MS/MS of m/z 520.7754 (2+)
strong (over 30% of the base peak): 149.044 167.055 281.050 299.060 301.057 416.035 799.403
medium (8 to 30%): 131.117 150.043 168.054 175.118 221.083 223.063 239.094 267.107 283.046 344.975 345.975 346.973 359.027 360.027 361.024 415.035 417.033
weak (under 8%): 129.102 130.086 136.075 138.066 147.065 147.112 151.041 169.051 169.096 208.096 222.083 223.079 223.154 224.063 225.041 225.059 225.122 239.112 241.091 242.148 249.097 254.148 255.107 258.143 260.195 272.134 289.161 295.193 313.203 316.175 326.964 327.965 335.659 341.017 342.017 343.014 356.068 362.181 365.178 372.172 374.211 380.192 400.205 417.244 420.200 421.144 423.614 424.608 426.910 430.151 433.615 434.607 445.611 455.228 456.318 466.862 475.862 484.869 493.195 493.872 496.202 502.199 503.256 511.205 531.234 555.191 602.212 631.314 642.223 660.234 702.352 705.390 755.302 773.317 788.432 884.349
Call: IQPAQEQAR
P(correct): 80%
Observed mass: 1039.536 Da
Identified fragments: y1 175.12, y3 374.21, y4 503.26, y5 631.31, y6 702.35, y7 799.40, y7++ 400.21, b2 242.15, y8-H2O++ 455.23, b2-NH3 225.12

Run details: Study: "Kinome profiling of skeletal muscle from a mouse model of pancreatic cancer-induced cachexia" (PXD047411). Sample origin: Mus musculus. Experimental condition: strain: C57BL/6J; material: quadriceps muscle; extract: multiplexed kinase inhibitor bead enrichment. Digestion of the proteins employed trypsin. Acquisition: HCD on Q Exactive HF.